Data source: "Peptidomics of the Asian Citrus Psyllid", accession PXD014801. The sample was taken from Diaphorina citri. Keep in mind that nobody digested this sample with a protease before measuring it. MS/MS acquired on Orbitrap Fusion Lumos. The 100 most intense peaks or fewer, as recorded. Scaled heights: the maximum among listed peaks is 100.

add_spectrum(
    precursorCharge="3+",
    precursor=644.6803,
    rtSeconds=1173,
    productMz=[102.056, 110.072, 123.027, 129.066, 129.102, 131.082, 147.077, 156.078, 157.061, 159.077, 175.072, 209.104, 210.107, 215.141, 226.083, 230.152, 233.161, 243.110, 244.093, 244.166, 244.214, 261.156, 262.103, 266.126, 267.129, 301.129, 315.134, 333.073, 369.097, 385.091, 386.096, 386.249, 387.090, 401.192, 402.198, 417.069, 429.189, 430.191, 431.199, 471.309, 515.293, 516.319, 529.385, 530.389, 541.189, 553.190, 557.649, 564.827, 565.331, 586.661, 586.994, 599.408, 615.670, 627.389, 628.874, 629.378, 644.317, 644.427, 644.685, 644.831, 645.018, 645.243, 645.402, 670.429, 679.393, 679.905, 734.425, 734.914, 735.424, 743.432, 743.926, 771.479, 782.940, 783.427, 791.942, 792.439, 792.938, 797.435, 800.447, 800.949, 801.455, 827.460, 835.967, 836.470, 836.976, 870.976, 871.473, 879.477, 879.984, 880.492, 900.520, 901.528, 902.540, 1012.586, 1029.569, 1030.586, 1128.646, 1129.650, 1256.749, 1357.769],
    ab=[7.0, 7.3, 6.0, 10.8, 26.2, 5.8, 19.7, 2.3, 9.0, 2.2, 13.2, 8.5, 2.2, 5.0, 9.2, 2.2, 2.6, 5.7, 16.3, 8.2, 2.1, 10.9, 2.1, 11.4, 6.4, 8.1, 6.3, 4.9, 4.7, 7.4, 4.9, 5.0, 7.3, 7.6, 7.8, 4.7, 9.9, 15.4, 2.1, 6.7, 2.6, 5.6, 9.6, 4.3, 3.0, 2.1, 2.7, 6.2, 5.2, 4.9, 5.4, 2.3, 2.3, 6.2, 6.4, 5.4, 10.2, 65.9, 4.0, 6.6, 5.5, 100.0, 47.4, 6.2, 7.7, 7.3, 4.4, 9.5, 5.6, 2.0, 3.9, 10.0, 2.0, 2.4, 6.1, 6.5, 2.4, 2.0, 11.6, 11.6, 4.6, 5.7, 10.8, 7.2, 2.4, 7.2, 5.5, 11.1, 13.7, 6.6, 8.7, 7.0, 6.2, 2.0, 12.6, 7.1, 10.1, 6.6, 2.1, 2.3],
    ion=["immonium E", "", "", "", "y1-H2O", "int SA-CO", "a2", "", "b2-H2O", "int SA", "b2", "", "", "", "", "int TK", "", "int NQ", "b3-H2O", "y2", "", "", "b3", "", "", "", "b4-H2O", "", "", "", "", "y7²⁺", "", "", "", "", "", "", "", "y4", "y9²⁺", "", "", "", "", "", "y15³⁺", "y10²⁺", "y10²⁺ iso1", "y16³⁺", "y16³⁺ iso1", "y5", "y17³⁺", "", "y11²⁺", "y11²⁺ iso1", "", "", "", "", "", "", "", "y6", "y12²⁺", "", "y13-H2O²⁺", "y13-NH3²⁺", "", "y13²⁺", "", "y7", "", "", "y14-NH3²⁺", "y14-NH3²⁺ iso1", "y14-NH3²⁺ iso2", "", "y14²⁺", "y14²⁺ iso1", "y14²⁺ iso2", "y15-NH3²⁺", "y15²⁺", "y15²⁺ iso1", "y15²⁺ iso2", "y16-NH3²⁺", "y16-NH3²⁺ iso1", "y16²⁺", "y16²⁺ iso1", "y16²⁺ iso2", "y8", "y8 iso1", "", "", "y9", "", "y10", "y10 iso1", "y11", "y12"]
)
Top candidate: SSSANQTKVEETAKRAPK (99%)
PTMs: none
Theoretical neutral mass: 1931.0072 Da
Share of listed intensity explained: 44%
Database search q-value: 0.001
Protein's organism: Diaphorina citri
Measured neutral mass: 1931.019 Da
Residues the ladder does not order: R15-A16, P17-K18